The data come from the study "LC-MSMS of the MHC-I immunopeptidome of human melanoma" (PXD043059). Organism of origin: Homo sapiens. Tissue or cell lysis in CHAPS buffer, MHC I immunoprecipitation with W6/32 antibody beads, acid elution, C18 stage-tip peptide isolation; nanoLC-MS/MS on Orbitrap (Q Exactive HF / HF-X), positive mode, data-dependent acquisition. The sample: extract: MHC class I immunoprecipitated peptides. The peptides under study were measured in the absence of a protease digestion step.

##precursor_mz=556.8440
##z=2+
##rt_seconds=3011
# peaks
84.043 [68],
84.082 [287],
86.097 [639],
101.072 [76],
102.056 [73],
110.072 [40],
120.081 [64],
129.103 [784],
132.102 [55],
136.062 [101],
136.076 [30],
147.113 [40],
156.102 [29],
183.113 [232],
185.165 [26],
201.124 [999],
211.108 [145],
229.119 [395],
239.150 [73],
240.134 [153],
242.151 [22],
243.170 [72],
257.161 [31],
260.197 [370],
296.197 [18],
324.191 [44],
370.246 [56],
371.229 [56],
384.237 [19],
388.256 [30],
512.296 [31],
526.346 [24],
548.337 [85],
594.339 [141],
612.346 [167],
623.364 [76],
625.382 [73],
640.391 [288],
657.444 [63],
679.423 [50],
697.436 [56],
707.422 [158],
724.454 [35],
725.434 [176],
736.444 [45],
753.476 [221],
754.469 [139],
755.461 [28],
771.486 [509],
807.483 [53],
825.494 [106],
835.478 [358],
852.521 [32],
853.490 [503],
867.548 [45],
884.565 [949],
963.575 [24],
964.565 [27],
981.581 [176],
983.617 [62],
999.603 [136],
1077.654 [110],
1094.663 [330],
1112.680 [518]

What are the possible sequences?
EVINRIQKL
Certainty: near certain, 99%

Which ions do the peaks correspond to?
Imm-K-NH3 at 84.082, Imm-L/I at 86.097, Imm-Q at 101.072, a(1) at 102.056, y(1) at 132.102, a(2) at 201.124, b(2)-H2O at 211.108, b(2) at 229.119, int IQ at 242.151, y(2)-NH3 at 243.170, int QK at 257.161, y(2) at 260.197, b(3)-H2O at 324.191, y(3)-H2O at 370.246, y(3)-NH3 at 371.229, int INR at 384.237, y(3) at 388.256, int NRIQ at 512.296, int RIQK at 526.346, p-NH3^2 at 548.337, b(5)-H2O at 594.339, b(5) at 612.346, y(5) at 657.444, a(6) at 697.436, b(6)-H2O at 707.422, b(6) at 725.434, y(6)-NH3 at 754.469, y(6) at 771.486, a(7) at 825.494, b(7)-H2O at 835.478, b(7) at 853.490, y(7)-NH3 at 867.548, y(7) at 884.565, b(8)-H2O at 963.575, b(8)-NH3 at 964.565, b(8) at 981.581, p at 1112.680

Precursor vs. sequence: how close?
Against the calculated m/z of 556.8429, the error is +1.9 ppm.